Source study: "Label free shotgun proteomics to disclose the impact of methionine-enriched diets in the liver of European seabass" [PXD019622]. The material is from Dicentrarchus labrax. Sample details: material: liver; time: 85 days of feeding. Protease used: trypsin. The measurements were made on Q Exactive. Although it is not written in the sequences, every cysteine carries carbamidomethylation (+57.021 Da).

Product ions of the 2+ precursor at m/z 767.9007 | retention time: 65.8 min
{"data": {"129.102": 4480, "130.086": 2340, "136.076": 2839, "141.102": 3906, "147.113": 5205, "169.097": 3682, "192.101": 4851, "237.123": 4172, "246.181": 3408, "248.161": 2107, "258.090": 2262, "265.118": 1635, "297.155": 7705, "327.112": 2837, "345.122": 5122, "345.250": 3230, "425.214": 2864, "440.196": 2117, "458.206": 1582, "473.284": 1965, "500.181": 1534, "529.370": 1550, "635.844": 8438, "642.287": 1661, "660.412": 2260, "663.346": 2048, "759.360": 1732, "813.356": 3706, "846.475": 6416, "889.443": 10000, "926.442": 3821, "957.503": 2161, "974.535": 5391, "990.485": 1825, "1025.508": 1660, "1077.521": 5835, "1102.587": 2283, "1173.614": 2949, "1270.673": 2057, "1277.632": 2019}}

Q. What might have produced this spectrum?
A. YTPAQQGEMAIVVK, confident

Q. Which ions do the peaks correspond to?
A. 147.11 = y1, 246.18 = y2, 345.25 = y3, 529.37 = y5, 660.41 = y6, 846.48 = y8, 974.54 = y9, 1102.59 = y10, 1270.67 = y12, 635.84 = y12^2+, 265.12 = b2, 129.10 = y1-H2O, 130.09 = y1-NH3, 957.50 = y9-NH3, 237.12 = a2, 141.10 = int(PA-CO), 169.10 = int(PA), 297.16 = int(PAQ), 425.21 = int(PAQQ), 136.08 = imm Y

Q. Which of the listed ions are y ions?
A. y1, y2, y3, y5, y6, y8, y9, y10 and y12.